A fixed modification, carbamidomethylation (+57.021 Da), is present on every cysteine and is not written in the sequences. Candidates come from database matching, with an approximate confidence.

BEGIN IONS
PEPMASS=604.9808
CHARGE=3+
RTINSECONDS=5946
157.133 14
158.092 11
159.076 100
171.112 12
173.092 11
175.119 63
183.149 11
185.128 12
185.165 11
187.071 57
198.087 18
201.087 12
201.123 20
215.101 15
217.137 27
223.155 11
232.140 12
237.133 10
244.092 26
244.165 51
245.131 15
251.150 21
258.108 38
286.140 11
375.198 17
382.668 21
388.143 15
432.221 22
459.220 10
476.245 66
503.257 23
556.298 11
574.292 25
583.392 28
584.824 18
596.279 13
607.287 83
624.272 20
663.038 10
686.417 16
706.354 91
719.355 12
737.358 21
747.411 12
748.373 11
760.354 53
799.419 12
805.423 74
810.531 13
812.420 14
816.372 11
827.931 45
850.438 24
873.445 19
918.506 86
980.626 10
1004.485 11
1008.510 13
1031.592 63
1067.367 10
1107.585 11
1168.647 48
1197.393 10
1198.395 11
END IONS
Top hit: GTGSDQVHLLVVMTAER
Confidence: 99%
Could also be: none found
Mass error: +0.3 ppm | Matched intensity: 57% | Backbone bonds with an ion: 11 of 16 | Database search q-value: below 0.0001 | Protein's organism: Ruegeria pomeroyi | Precursor neutral mass: 1811.921 Da
Fragment matches: {"158.09": "y1-NH3", "159.08": "b2", "173.09": "internal-TA", "175.12": "y1", "198.09": "b3-H2O", "201.09": "internal-AE", "223.16": "internal-HL-CO", "237.13": "internal-VH", "244.09": "internal-DQ", "251.15": "internal-HL", "375.20": "y3", "382.67": "b8-H2O 2+", "388.14": "internal-GSDQ", "459.22": "y4-NH3", "476.25": "y4", "584.82": "y10 2+", "607.29": "y5", "706.35": "y6", "799.42": "y14 2+", "805.42": "y7", "827.93": "y15 2+", "918.51": "y8", "1008.51": "b10", "1031.59": "y9", "1107.59": "b11", "1168.65": "y10"}

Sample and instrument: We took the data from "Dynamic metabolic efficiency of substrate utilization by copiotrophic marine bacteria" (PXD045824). The study's record names Alteromonas macleodii and Ruegeria pomeroyi DSS-3. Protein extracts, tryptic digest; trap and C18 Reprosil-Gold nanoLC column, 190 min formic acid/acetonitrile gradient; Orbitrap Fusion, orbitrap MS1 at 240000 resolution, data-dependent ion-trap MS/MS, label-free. Recorded for this sample: strain: DSS-3; material: cells; medium: acetate. Protein digestion was performed with trypsin. Instrument for these spectra: Orbitrap Fusion.